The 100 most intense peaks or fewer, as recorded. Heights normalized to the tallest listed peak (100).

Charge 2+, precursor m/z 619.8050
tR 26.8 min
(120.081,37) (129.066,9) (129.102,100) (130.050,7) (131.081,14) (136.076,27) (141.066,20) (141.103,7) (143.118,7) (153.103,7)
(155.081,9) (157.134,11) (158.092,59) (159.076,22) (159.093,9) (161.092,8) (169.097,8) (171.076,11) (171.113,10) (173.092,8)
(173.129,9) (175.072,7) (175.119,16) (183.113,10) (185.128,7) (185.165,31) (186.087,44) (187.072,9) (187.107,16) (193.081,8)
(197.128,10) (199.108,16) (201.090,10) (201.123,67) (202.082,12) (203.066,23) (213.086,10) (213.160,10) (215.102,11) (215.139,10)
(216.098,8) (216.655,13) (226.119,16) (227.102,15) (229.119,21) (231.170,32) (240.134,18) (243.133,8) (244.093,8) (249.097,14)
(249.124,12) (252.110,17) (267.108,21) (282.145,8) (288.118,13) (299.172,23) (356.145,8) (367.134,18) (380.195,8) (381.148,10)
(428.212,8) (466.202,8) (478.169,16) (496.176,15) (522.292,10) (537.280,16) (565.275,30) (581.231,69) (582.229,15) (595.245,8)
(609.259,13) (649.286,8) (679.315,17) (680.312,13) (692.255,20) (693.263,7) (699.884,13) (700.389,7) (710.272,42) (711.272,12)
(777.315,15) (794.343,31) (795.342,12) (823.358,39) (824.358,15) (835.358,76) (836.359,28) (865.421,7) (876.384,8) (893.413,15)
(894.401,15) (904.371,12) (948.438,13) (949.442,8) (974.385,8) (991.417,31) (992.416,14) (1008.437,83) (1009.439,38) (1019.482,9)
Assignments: 231.17: y2; 186.09: b2; 299.17: b3; 428.21: b4; 565.28: b5; 679.32: b6; 794.34: b7; 893.41: b8; 1008.44: b9; 213.16: y2-H2O; 282.15: b3-NH3; 777.32: b7-NH3; 876.38: b8-NH3; 991.42: b9-NH3; 158.09: a2; 537.28: a5; 865.42: a8; 367.13: int(HND); 380.20: int(IEH); 466.20: int(HNDV); 496.18: int(EHND); 795.34: b7 isotope; 992.42: b9-NH3 isotope; 1009.44: b9 isotope
Call: NAIEHNDVDIV (99%)
Modified residues: none | Precursor error: +1.3 ppm | Matched intensity: 30% | Bonds covered: 8 of 10 | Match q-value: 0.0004 | Observed mass: 1237.595 Da | Cleavage: one end was not made by the enzyme

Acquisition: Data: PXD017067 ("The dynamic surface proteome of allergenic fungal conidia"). Conditions of this sample: organism: Alternaria alternata; material: resting conidia. The sample was digested using trypsin. The mass spectrometer was Q Exactive.